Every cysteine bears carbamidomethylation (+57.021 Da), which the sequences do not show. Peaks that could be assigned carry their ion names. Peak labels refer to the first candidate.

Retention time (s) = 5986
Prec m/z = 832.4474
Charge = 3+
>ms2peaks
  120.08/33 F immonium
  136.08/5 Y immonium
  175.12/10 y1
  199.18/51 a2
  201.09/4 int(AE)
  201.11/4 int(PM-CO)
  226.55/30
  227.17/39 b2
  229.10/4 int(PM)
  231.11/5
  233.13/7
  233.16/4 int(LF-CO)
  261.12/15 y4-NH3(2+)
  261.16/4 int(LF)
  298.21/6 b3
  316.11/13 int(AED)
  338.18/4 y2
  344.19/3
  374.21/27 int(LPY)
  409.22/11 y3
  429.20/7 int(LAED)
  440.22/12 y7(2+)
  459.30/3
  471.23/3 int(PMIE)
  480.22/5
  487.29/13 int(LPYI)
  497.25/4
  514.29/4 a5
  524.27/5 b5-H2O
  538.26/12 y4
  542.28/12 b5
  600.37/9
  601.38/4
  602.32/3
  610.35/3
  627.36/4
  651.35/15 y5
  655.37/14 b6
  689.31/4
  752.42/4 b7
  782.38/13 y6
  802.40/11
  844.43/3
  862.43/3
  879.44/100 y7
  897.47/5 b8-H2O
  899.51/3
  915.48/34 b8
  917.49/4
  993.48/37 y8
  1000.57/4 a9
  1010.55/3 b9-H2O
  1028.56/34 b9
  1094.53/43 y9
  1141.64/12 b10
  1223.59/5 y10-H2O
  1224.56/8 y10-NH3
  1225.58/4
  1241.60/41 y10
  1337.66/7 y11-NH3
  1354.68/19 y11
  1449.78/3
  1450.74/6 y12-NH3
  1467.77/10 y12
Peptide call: LLAEDLPYIILFTNPMIEAYR (prob. 99%)
Modifications: none; Calculated monoisotopic mass: 2494.3182 Da; Backbone bonds with an ion: 18 of 20; Stretches of unproven order: E4-D5

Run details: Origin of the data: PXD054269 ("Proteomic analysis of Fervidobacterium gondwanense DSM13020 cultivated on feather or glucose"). The biological material was derived from Fervidobacterium gondwanense DSM 13020. Sample conditions: strain: DSM 13020; genome: CP126501. Proteolysis: trypsin. Instrument used: Orbitrap Exploris 480.